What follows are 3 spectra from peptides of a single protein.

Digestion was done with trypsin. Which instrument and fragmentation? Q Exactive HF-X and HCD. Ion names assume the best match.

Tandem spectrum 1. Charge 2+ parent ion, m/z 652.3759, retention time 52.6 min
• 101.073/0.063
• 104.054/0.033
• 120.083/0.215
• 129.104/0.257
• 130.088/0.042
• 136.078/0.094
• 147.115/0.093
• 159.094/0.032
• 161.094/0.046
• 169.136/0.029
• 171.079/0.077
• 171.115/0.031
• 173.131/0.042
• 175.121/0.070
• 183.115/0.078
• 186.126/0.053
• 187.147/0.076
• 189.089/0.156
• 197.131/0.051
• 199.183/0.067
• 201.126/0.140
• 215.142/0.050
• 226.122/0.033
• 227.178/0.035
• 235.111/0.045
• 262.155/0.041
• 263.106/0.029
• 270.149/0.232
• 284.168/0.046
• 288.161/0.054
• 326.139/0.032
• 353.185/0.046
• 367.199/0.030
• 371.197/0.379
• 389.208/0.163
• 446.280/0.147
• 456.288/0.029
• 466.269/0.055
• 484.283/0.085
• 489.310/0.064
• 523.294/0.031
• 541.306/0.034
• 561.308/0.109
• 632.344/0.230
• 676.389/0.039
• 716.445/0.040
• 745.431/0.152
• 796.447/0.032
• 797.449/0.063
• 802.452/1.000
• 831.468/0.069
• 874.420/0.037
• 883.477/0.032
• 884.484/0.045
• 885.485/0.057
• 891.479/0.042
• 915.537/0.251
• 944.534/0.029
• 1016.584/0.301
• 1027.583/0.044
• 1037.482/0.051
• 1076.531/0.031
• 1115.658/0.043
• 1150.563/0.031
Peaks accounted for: 175.121 (y1) | 262.155 (y2) | 446.280 (y4) | 561.308 (y5) | 632.344 (y6) | 745.431 (y7) | 802.452 (y8) | 915.537 (y9) | 1016.584 (y10) | 1115.658 (y11) | 189.089 (b2) | 288.161 (b3) | 389.208 (b4) | 171.079 (b2-H2O) | 270.149 (b3-H2O) | 371.197 (b4-H2O) | 484.283 (b5-H2O) | 541.306 (b6-H2O) | 161.094 (a2) | 171.115 (int(IG)) | 173.131 (int(TV-CO)) | 183.115 (int(TV-H2O)) | 187.147 (int(TI-CO)) | 197.131 (int(TI-H2O)) | 201.126 (int(TV)) | 215.142 (int(TI))
Possible peptides: {"STVTIGLADALSR": 0.99}

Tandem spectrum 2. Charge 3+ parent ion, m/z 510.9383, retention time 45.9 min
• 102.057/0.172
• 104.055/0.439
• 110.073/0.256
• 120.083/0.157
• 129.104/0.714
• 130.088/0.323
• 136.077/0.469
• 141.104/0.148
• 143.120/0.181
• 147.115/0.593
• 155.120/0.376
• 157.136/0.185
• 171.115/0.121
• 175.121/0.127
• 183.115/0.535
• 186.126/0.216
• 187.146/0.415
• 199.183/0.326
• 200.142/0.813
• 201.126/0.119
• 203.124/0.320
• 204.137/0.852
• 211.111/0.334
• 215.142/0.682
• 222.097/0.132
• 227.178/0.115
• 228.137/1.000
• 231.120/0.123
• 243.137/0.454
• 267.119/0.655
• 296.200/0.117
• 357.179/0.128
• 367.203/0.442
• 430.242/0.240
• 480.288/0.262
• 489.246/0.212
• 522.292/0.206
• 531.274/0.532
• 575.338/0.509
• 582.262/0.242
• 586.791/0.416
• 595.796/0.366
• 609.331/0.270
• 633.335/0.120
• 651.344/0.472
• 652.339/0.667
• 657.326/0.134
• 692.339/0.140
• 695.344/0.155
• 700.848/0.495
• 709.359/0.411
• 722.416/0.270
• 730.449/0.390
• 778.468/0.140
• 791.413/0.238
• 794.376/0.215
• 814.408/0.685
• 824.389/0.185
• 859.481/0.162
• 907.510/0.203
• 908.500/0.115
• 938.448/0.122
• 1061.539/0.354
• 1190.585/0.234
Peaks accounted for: 147.115 (y1) | 204.137 (y2) | 367.203 (y3) | 480.288 (y4) | 609.331 (y5) | 722.416 (y6) | 859.481 (y7) | 430.242 (y7^2) | 1061.539 (y9) | 531.274 (y9^2) | 1190.585 (y10) | 595.796 (y10^2) | 652.339 (y11^2) | 709.359 (y12^2) | 228.137 (b2) | 129.104 (y1-H2O) | 130.088 (y1-NH3) | 186.126 (y2-H2O) | 586.791 (y10-H2O^2) | 700.848 (y12-NH3^2) | 211.111 (b2-NH3) | 200.142 (a2) | 215.142 (int(LE-CO)) | 243.137 (int(LE)) | 357.179 (int(NLE)) | 102.057 (immonium E) | 110.073 (immonium H) | 136.077 (immonium Y)
Possible peptides: {"INLESDHLELYGK": 0.99}

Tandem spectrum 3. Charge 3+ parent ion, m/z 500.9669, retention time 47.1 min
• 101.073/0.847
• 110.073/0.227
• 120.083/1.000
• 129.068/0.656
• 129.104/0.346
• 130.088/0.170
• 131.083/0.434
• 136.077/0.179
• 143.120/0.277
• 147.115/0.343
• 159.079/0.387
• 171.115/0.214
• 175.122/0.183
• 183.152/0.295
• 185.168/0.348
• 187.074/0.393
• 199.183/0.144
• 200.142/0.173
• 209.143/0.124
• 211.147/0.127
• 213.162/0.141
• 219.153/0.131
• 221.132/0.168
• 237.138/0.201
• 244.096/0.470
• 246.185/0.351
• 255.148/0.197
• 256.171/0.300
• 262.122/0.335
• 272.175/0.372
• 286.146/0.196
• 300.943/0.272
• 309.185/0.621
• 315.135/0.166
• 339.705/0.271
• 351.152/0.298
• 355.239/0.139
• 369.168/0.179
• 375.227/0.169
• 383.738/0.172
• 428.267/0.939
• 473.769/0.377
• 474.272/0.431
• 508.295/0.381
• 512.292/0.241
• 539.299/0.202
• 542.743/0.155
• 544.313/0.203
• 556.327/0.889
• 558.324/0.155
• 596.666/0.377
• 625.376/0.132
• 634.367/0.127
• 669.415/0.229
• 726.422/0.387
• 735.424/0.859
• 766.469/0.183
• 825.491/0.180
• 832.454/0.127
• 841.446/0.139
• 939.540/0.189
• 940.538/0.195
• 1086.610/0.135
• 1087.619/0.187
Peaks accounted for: 175.122 (y1) | 272.175 (y2) | 428.267 (y4) | 556.327 (y5) | 669.415 (y6) | 766.469 (y7) | 383.738 (y7^2) | 237.138 (b2) | 508.295 (b5) | 339.705 (b7^2) | 735.424 (b8) | 255.148 (y2-NH3) | 539.299 (y5-NH3) | 375.227 (y7-NH3^2) | 209.143 (a2) | 101.073 (immonium Q) | 110.073 (immonium H)
Possible peptides: {"HVTIGLGGPLQGVPR": 0.99}
Another precursor seems to contribute: GADAVFNVTIHEVK (3+), giving 129.068 (b2) | 147.115 (y1) | 244.096 (b3) | 246.185 (y2) | 315.135 (b4) | 512.292 (y4) | 625.376 (y5) | 726.422 (y6) | 825.491 (y7) | 939.540 (y8) | 1086.610 (y9)

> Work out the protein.
Formate--tetrahydrofolate ligase (fhs, A0AAW9K735, Carnobacterium maltaromaticum).

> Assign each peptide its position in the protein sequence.
INLESDHLELYGK (24-36), STVTIGLADALSR (73-85), HVTIGLGGPLQGVPR (177-191).

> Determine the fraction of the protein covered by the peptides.
41 of its 557 residues (7%).